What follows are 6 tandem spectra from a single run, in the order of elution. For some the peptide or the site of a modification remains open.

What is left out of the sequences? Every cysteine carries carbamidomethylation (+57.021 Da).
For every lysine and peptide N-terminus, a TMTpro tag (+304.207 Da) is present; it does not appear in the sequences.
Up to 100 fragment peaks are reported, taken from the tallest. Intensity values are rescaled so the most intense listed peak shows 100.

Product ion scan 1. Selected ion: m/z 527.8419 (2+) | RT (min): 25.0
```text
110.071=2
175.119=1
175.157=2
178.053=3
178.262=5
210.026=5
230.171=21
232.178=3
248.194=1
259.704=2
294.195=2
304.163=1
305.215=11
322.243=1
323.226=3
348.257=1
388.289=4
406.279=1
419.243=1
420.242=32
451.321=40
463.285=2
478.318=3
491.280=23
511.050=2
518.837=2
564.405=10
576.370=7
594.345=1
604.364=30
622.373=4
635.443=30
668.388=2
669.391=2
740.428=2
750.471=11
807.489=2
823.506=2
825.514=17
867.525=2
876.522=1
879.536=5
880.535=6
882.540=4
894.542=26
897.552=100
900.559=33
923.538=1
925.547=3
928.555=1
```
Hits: no reliable match
Observed mass: 1053.669 Da

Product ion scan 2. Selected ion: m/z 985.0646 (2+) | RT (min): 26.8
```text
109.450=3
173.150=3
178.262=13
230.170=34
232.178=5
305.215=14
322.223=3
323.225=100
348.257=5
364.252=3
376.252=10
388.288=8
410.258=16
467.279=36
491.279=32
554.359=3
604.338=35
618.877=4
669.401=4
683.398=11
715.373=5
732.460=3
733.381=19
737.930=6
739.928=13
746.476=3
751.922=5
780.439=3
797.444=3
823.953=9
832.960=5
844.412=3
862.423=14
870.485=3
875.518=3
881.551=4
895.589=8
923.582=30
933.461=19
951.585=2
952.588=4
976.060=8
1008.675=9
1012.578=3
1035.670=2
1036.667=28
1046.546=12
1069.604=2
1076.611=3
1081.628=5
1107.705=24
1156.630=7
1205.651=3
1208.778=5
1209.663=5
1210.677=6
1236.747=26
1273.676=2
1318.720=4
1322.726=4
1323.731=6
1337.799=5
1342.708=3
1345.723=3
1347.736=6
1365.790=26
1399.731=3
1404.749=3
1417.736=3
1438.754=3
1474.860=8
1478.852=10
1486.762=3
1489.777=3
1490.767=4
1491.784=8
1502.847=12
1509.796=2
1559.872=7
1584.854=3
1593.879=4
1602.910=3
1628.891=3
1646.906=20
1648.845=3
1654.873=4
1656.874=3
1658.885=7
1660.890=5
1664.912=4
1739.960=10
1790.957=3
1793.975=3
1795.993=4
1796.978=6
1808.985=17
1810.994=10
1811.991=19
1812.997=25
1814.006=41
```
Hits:
- LQEKEECLRR, favoured
Observed mass: 1968.115 Da
Peak assignments:
- 305.215: cleaved tag
- 604.338: y_4
- 618.877: b_5++
- 683.398: b_6++
- 715.373: y_5-H2O
- 733.381: y_5
- 844.412: y_6-H2O
- 862.423: y_6
- 976.060: precursor-H2O++
- 1107.705: b_4
- 1236.747: b_5
- 1337.799: a_6
- 1365.790: b_6

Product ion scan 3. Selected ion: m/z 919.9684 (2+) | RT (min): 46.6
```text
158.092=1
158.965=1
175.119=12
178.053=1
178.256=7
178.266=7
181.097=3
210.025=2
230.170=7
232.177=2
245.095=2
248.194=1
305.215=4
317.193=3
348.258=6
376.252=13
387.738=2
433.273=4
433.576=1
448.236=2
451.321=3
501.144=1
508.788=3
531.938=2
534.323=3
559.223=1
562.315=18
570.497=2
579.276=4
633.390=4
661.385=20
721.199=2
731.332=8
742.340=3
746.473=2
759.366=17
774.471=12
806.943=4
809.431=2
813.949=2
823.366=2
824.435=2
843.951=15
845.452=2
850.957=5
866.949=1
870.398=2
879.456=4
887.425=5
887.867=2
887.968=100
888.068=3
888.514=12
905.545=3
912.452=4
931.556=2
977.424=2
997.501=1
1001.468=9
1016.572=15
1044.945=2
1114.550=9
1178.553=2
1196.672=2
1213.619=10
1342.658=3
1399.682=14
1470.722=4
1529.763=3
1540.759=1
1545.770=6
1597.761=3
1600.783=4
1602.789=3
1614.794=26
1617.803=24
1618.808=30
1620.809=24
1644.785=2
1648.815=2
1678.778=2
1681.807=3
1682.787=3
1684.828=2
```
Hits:
- AGEVINQPM[Oxidation]MMAAR, probable
Elemental formula: C70[13C]7H132N20[15N]2O23S3; Theoretical neutral mass: 1837.9173 Da; Bonds covered: 11 of 13; Protein: Vinculin (Vcl, Q64727); Residues: 890-903; Observed mass: 1837.922 Da; Stretches of unproven order: P8-M9
Peak assignments:
- 158.092: y_1-NH3
- 175.119: y_1
- 305.215: cleaved tag
- 317.193: y_3
- 348.258: a_1
- 376.252: b_1
- 433.273: b_2
- 448.236: y_4
- 534.323: a_3
- 562.315: b_3
- 579.276: y_5
- 633.390: a_4
- 661.385: b_4
- 746.473: a_5
- 759.366: y_7-CH4SO
- 774.471: b_5
- 823.366: y_7
- 887.425: y_8-CH4SO
- 887.968: precursor-CH4SO++
- 888.514: b_6
- 1001.468: y_9-CH4SO
- 1016.572: b_7
- 1114.550: y_10-CH4SO
- 1178.553: y_10
- 1213.619: y_11-CH4SO
- 1342.658: y_12-CH4SO
- 1399.682: y_13-CH4SO

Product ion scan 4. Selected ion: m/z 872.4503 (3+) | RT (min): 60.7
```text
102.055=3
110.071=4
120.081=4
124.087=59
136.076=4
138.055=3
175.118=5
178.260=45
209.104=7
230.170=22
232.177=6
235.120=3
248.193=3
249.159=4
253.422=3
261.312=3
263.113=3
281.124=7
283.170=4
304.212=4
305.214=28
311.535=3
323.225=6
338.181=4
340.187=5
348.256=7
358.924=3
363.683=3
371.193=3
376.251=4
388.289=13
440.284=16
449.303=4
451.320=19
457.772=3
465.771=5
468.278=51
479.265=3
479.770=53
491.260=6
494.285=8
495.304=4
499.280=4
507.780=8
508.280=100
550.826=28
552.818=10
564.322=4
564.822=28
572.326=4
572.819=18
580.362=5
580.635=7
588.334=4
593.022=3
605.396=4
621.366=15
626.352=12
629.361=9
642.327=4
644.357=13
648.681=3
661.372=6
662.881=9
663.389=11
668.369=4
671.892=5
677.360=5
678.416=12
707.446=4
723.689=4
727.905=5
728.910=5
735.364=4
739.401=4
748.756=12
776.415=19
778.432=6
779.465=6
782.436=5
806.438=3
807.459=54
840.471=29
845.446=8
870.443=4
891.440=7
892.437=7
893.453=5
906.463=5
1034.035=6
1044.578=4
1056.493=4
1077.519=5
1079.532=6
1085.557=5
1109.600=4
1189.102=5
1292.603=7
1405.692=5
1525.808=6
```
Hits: not identified
Observed mass: 2614.329 Da

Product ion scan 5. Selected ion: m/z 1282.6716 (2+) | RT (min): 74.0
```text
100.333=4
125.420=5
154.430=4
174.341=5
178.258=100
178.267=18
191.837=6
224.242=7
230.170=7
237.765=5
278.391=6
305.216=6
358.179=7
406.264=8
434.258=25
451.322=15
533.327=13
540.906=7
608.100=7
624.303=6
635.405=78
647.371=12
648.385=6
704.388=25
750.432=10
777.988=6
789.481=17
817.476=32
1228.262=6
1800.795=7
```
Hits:
- EVNGLPIM[Oxidation]ESNYFDPSK, secure
Elemental formula: C102[13C]14H180N22[15N]4O36S; Theoretical neutral mass: 2563.3125 Da; Bonds covered: 8 of 16; Protein: NADH dehydrogenase [ubiquinone] 1 beta subcomplex subunit 11, mitochondrial (Ndufb11, O09111); Residues: 128-144; Observed mass: 2563.329 Da; Stretches of unproven order: P6-F13, P15-S16
Peak assignments:
- 305.216: cleaved tag
- 358.179: internal PIM[Oxidation]
- 406.264: a_1
- 434.258: b_1
- 451.322: y_1
- 533.327: b_2
- 635.405: y_3
- 647.371: b_3
- 704.388: b_4
- 750.432: y_4
- 789.481: a_5
- 817.476: b_5

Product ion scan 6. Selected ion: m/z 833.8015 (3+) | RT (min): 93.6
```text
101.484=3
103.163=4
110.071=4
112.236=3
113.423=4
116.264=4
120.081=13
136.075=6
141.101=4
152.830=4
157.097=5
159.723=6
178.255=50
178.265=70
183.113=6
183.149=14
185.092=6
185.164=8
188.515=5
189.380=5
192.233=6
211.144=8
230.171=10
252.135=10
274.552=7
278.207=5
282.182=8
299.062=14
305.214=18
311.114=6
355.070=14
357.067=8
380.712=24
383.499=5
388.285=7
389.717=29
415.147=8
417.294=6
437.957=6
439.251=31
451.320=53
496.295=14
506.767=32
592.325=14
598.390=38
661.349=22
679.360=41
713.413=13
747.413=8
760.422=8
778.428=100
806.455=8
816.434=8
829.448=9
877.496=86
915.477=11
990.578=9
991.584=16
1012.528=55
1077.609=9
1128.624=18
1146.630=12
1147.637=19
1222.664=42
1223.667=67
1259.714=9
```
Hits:
- TGESVVLSSIPLPSDDFK, secure
Elemental formula: C100[13C]14H185N21[15N]4O36; Theoretical neutral mass: 2498.3765 Da; Bonds covered: 12 of 17; Protein: Palmdelphin (Palmd, Q9JHU2); Residues: 185-202; Observed mass: 2498.383 Da; Stretches of unproven order: T1-E3, S9-I10, P11-L12, S14-D15
Peak assignments:
- 120.081: immonium F
- 157.097: internal PS-CO
- 183.149: internal IP-CO
- 185.092: internal PS
- 211.144: internal IP
- 305.214: cleaved tag
- 415.147: internal PSDD
- 451.320: y_1
- 506.767: y_6++
- 592.325: b_3
- 598.390: y_2
- 661.349: b_4-H2O
- 679.360: b_4
- 713.413: y_3
- 760.422: b_5-H2O
- 778.428: b_5
- 877.496: b_6
- 915.477: y_5
- 990.578: b_7
- 1012.528: y_6
- 1077.609: b_8
- 1146.630: b_9-H2O
- 1222.664: y_8
- 1259.714: b_10-H2O

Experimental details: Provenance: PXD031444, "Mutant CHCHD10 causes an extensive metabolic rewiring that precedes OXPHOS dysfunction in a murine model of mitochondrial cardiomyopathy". The sample is from Mus musculus. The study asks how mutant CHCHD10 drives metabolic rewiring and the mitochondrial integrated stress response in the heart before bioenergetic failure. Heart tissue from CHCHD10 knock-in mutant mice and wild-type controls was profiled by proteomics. Sample conditions: material: heart. Proteolysis was carried out with trypsin. Acquisition: HCD on Orbitrap Fusion Lumos.